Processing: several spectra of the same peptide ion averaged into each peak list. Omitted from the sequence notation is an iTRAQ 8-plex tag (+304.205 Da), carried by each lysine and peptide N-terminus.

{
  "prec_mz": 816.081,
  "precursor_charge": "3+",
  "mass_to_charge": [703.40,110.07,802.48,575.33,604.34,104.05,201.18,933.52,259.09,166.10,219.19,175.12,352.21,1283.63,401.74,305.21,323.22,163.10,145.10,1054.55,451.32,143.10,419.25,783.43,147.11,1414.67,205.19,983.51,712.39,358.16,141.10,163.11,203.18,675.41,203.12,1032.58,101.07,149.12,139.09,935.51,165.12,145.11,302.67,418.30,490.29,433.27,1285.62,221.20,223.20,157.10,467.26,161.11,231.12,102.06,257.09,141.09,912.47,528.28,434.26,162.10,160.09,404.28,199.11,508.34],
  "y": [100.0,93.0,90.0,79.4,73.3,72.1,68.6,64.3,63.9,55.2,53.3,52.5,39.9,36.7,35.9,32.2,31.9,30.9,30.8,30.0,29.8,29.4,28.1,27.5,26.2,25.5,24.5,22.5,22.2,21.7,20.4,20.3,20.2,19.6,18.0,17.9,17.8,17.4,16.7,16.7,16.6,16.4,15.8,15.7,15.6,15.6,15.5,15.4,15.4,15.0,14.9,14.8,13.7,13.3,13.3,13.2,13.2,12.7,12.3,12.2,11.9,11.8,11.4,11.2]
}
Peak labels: {"102.06": "imm. E", "104.05": "imm. M", "110.07": "imm. H", "157.10": "internal-VG", "175.12": "y1", "203.12": "internal-VM-28", "231.12": "internal-VM", "305.21": "intact tag", "419.25": "b1", "490.29": "b2", "575.33": "y5", "604.34": "b3", "675.41": "a4", "703.40": "b4", "712.39": "y6", "783.43": "y7", "802.48": "b5", "912.47": "y8", "933.52": "b6", "983.51": "y9", "1032.58": "b7", "1054.55": "y10", "1283.63": "y13", "1414.67": "y14"}
Possible peptides:
1) NANVVMVMGGN[+0.9840]AAEAHPVGFR, 0.99
Modifications: deamidation on N11; Calculated monoisotopic mass: 2445.2200 Da; Backbone bonds with an ion: 15 of 20; Species: Escherichia coli; Order not fixed by the main ion series: G9-N11, P17-F20

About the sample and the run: Source organism: Escherichia coli. Fragmentation: HCD.